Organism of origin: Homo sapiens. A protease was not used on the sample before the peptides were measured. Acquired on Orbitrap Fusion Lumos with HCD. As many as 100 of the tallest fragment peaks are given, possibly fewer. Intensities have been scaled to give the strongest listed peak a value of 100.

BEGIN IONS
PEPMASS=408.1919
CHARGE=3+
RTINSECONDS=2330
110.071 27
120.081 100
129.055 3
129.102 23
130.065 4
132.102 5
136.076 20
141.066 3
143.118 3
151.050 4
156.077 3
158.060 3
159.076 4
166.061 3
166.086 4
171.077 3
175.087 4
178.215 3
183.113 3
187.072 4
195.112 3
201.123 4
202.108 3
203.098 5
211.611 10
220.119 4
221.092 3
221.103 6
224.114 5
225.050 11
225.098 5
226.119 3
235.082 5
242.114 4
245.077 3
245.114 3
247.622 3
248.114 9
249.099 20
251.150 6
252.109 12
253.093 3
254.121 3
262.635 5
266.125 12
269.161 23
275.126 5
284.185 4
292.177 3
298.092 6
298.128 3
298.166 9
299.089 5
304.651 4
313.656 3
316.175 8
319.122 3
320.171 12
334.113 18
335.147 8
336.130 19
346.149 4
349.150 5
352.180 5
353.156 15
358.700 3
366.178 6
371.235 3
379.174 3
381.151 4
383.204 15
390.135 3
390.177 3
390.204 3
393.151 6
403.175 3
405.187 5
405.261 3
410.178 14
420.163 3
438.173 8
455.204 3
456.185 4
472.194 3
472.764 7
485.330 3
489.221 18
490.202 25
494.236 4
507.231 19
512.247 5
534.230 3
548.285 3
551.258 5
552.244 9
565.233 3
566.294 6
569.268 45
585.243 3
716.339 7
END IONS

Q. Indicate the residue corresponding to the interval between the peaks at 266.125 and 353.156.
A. A difference of 87.031 is observed; it matches serine (S), residue mass 87.032.

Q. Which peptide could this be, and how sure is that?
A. QHSPGFGENHL 0.99

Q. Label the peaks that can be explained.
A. Imm-F 120.081, y5 569.268, Imm-H 110.071, b5-17 490.202, y2 269.161, b2-17 249.099, b3-17 336.130, b5 507.231, b5-18 489.221, y3 383.204, b3 353.156, b2 266.125, NH internal 252.109, b2-18 248.114, y5-17 552.244, GENH internal 438.173, b3-18 335.147, y6 716.339, y3-17 366.178, y2-18 251.150, y1 132.102, y5-18 551.258, y4 512.247, HS internal 225.098, NH-28 internal 224.114, SPG internal 242.114, GE internal 187.072, ENH internal 381.151, GE-28 internal 159.076, y4-18 494.236, b5^2+ 254.121, y4-18^2+ 247.622, b5-18^2+ 245.114, HSPG internal 379.174

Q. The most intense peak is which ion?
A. The ion at m/z 120.081 is Imm-F, corresponding to the immonium ion of phenylalanine.

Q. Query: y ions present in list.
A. y1, y2, y3, y4, y5 and y6.